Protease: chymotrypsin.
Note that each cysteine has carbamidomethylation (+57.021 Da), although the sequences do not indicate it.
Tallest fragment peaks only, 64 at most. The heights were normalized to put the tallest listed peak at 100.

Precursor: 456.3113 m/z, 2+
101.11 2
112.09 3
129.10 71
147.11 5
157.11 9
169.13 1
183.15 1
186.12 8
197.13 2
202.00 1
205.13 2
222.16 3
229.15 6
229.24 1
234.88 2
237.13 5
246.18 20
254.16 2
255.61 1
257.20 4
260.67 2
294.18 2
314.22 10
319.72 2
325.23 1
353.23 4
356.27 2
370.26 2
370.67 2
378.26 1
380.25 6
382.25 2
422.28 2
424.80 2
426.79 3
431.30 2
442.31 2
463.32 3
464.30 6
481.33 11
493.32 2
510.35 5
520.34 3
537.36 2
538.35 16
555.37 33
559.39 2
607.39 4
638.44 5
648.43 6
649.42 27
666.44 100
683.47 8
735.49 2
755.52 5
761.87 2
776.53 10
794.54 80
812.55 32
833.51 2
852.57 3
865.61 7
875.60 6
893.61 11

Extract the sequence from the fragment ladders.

Neutral mass 910.608 Da (precursor m/z 456.3113, 2+).

Beginning at water plus a proton (19.018), read the y ions from the C-terminus:
y2 246.18: +227.16 = possibly K + V (order not shown)
y4 431.30: +185.12 = possibly G + K (order not shown)
y5 559.39: +128.09 = K
y7 755.52: +196.13 = possibly P + V (order not shown)
Mass difference, last y ion to MH+: 156.10 = R

b ions, from the N-terminus, starting at a proton (1.007):
b2 254.16: +253.15 = possibly P + R (order not shown)
b3 353.23: +99.07 = V
b4 481.33: +128.10 = K
b5 538.35: +57.02 = G
b6 666.44: +128.09 = K
b7 794.54: +128.10 = K
Last b -> MH+ - H2O (whole peptide): 99.06 = V

Given the precursor mass, the b ion at 254.16 and the y ion at 755.52 break bonds that are 97.06 apart: P

Matched peptide: RPVKGKKV. Calculated mass: 910.608 Da.

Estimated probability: 99%
Annotation:
immonium K 101.11
immonium R-17 112.09
int. PV-28 169.13
int. KG 186.12
int. PV 197.13
y2-17 229.15
b2-17 237.13
y2 246.18
b2 254.16
int. KK 257.20
b5-18^2 260.67
int. KGK 314.22
a3 325.23
b3 353.23
y3-18 356.27
y7^2 378.26
int. PVKG 382.25
y4 431.30
int. KGKK 442.31
b4-18 463.32
b4-17 464.30
b4 481.33
b5-18 520.34
b5 538.35
y5 559.39
int. PVKGKK 638.44
b6-18 648.43
b6-17 649.42
b6 666.44
y7 755.52
b7-18 776.53
b7 794.54